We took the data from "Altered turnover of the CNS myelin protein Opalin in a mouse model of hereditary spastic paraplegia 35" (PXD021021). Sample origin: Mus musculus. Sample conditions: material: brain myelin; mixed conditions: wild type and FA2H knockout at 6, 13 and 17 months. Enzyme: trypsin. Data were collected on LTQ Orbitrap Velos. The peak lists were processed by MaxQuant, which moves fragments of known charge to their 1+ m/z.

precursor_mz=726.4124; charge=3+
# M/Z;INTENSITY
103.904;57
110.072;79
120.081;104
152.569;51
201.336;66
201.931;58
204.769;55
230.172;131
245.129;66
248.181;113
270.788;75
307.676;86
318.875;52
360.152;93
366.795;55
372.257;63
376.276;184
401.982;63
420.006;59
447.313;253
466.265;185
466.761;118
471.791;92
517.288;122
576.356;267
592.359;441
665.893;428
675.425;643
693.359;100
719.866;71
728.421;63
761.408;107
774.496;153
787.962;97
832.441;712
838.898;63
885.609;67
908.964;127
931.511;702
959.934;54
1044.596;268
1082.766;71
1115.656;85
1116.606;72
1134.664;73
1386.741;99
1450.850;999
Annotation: F immonium (120.081); cleaved tag (230.172); PF internal (245.129); GSNT internal (360.152); y1 (376.276); y2 (447.313); b3 (517.288); y3 (576.356); y4 (675.425); b5 (761.408); y5 (774.496); b6 (832.441); b7 (931.511); b8 (1044.596); y9-NH3 (1116.606)
Matches:
1. (tmt)-ESAPFAVIGSNTVVEAK(tmt) | 99%
Chemical formula: C92[13C]8H163N21[15N]2O30; Calculated mass: 2176.2145 Da; Bond coverage: 10 of 16; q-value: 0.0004; Residues whose order the peaks leave open: E1-A3, P4-F5, G9-T12